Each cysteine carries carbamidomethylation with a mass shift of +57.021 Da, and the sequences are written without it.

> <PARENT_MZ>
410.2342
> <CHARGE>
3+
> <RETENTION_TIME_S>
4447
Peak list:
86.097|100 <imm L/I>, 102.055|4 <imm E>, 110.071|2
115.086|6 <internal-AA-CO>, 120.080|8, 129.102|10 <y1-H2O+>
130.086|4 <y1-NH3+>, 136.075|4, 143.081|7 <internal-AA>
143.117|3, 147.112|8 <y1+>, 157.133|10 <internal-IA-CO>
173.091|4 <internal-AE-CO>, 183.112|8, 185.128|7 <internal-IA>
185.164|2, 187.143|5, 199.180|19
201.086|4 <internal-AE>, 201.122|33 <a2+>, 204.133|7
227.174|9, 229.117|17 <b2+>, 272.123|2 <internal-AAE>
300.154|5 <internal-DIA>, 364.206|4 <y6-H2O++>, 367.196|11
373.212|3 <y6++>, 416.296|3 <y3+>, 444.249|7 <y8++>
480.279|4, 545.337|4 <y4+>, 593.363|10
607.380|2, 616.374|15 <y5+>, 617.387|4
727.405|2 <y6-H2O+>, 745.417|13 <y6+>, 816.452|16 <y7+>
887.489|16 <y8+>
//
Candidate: LDIAAEAERLK
ID confidence: 65%
Also possible: LDLAAEAERLK 35%
Observed mass: 1227.681 Da

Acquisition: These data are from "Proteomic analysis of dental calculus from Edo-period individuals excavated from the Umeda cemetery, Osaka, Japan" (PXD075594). Palaeoproteomic analysis of dental calculus from premodern commoners buried in an urban cemetery, used to identify dietary proteins and assess the accessibility of food items. Calculus from each individual was extracted separately, and EDTA and pellet fractions were analysed by LC-MS/MS alongside bone collagen stable isotope analysis. Sample details: organism: Homo sapiens; material: dental calculus (archaeological). For digestion, trypsin was used. Instrument = Q Exactive Plus; fragmentation = HCD.